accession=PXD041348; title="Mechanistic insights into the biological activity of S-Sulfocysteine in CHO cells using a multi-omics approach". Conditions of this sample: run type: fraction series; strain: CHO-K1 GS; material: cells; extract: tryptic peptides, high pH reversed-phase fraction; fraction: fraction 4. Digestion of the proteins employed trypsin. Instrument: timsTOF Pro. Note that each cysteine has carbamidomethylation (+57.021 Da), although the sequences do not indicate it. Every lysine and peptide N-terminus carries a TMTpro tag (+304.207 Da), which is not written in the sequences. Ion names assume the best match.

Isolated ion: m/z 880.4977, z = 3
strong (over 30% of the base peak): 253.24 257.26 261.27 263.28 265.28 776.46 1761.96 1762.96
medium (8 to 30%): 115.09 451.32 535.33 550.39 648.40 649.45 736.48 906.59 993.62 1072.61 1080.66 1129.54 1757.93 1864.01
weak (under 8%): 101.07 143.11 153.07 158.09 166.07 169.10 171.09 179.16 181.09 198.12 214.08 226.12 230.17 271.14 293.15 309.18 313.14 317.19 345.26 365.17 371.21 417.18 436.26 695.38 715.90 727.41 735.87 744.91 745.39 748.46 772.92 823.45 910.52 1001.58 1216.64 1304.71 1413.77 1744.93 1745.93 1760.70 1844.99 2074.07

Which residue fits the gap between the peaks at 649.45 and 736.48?
The gap equals 87.03 and corresponds to serine (S), which has a residue mass of 87.03.

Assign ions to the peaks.
m/z 451.32: y1
m/z 550.39: y2
m/z 649.45: y3
m/z 736.48: y4
m/z 906.59: y6
m/z 993.62: y7
m/z 1080.66: y8
m/z 1864.01: y17
m/z 436.26: b1
m/z 535.33: b2
m/z 648.40: b3
m/z 776.46: b4
m/z 1001.58: b6
m/z 1072.61: b7
m/z 1413.77: b11-H2O

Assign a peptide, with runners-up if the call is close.
MVLQPQAGSSQGASSGLSVVK
Confidence: high, 99%

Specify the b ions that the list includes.
b1, b2, b3, b4, b6 and b7.

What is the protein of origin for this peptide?
Chromodomain-helicase-DNA-binding protein 8 (CHD8, A0A061IJY5), residues 555 to 575.

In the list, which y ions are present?
y1, y2, y3, y4, y6, y7, y8 and y17.

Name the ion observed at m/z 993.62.
The identity of the m/z 993.62 peak is y7: the last 7 residues (SGLSVVK), charge 1+.